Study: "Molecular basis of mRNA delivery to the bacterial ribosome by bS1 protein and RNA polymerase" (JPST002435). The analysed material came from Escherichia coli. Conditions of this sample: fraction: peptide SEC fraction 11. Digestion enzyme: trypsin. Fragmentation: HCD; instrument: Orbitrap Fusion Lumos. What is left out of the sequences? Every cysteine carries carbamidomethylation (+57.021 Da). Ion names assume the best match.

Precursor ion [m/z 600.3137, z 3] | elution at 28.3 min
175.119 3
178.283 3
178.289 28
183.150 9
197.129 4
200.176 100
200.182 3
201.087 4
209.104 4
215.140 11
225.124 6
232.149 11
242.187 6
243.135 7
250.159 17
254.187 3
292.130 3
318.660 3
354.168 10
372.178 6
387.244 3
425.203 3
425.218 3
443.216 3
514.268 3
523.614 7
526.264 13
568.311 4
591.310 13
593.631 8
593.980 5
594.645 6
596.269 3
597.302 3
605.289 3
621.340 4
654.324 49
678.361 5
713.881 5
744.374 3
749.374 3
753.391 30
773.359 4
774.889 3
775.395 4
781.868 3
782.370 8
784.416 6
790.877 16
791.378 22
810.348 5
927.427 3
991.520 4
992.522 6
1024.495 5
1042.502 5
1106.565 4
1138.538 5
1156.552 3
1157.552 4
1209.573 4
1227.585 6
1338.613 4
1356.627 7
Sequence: unassigned